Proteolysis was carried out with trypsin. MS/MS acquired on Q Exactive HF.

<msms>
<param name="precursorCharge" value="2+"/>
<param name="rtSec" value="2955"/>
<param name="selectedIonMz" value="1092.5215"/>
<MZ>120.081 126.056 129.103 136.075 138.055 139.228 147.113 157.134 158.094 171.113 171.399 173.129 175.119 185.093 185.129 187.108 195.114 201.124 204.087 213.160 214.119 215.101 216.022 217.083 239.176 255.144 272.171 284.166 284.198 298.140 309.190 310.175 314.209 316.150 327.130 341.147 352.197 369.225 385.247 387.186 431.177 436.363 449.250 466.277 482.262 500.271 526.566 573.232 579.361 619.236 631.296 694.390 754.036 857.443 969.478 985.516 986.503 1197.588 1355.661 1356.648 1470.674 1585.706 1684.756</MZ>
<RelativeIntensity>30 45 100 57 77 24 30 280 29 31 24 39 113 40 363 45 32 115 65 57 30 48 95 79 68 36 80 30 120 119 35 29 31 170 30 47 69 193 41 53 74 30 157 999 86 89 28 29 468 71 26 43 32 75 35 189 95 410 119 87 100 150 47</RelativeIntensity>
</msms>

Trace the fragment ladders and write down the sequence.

From precursor m/z 1092.5215 and charge 2+, the neutral mass comes to 2183.028 Da.

y ladder from the C-terminus, baseline water + proton = 19.018:
y1 175.119: +156.101 = R
y2 272.171: +97.052 = P
y3 369.225: +97.054 = P
y4 466.277: +97.052 = P
y5 579.361: +113.084 = L/I
y6 694.390: +115.029 = D
y7 857.443: +163.053 = Y
y8 985.516: +128.073 = Q
y10 1197.588: +212.072 = possibly D + P
y12 1355.661: +158.073 = possibly A + S, or G + T
y13 1470.674: +115.013 = D
y14 1585.706: +115.032 = D
The last y ion falls 598.33 short of MH+, which corresponds to unidentified residues

b ladder as read from the N-terminus, with a proton (1.007) as the base:
b2 185.129: +184.122 = possibly A + L/I
b3 284.198: +99.069 = V
b4 385.247: +101.049 = T
b5 500.271: +115.024 = D

b 500.271 plus y 1585.706 differs from the neutral mass plus two protons by 99.07 = V

Result: [184.122]VTDVDD[158.073][212.072]QYDLPPPR, incomplete where a mass is shown. L is written for L/I.

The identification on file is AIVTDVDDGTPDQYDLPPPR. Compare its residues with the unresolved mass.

AI weighs 184.121, for the gap of 184.122.
GT weighs 158.069, for the gap of 158.073.
PD weighs 212.080, for the gap of 212.072.
The whole peptide comes to 2183.038 Da, against 2183.028 measured.

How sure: 0.99
Annotated peaks: 136.075 is imm Y, 157.134 is a(2)+, 158.094 is y(1)-NH3+, 173.129 is internal VT-CO, 175.119 is y(1)+, 185.129 is b(2)+, 187.108 is internal DV-CO, 195.114 is internal PP, 201.124 is internal VT, 213.160 is internal IV, 215.101 is internal DV, 217.083 is internal TD, 255.144 is y(2)-NH3+, 272.171 is y(2)+, 284.198 is b(3)+, 298.140 is internal VTD-H2O, 314.209 is internal IVT, 316.150 is internal VTD, 341.147 is internal PDQ, 352.197 is y(3)-NH3+, 369.225 is y(3)+, 385.247 is b(4)+, 431.177 is internal TDVD, 449.250 is y(4)-NH3+, 466.277 is y(4)+, 482.262 is b(5)-H2O+, 500.271 is b(5)+, 579.361 is y(5)+, 619.236 is internal PDQYD, 694.390 is y(6)+, 857.443 is y(7)+, 985.516 is y(8)+, 1197.588 is y(10)+, 1355.661 is y(12)+, 1470.674 is y(13)+, 1585.706 is y(14)+